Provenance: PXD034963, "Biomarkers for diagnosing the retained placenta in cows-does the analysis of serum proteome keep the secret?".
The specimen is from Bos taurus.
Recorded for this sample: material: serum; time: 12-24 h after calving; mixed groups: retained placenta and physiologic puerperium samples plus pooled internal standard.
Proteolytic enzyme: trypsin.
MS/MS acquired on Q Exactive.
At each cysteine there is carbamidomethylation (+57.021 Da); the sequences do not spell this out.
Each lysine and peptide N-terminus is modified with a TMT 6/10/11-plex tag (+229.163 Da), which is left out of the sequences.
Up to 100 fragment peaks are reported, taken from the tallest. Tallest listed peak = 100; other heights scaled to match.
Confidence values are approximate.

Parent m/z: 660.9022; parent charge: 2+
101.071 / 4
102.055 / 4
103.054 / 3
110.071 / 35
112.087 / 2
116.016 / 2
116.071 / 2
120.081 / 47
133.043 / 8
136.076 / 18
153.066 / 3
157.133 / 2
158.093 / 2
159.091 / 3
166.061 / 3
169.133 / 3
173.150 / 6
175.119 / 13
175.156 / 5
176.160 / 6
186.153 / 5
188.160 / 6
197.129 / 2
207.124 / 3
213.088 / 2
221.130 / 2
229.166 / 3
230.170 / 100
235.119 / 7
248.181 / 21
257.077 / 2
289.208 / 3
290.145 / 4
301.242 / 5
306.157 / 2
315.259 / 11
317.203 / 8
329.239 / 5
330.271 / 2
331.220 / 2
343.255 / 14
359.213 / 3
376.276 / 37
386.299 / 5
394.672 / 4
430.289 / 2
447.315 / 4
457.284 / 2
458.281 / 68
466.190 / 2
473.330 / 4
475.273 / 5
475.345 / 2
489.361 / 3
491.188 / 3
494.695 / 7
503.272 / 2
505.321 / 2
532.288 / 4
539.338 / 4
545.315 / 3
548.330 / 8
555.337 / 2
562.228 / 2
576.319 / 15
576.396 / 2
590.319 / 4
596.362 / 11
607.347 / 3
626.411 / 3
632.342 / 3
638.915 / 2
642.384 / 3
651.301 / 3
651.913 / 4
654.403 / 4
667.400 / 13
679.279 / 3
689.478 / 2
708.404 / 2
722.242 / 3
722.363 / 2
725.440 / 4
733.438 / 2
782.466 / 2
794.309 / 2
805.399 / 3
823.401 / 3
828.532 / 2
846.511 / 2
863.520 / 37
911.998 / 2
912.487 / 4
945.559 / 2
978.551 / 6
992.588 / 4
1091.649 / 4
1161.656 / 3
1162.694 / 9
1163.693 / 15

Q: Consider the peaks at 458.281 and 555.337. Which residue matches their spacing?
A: The distance between the peaks is 97.056, which fits the residue mass of proline (P), 97.053.

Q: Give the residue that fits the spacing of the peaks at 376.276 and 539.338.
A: The observed gap, 163.062, agrees with the residue mass of tyrosine (Y), 163.063.

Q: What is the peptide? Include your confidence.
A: LDPVAGYK (confident, 99%)

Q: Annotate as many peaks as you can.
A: 136.076 is imm. Y; 230.170 is intact tag; 315.259 is a1; 343.255 is b1; 376.276 is y1; 430.289 is a2; 458.281 is b2; 539.338 is y2; 555.337 is b3; 596.362 is y3; 626.411 is a4; 654.403 is b4; 667.400 is y4; 725.440 is b5; 782.466 is b6; 863.520 is y6; 978.551 is y7

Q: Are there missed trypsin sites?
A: None were missed.

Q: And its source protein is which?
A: Alpha-2-HS-glycoprotein (AHSG, P12763), residues 21 to 28.

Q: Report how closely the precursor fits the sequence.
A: Error in ppm: +3.3 (calculated m/z 660.9000).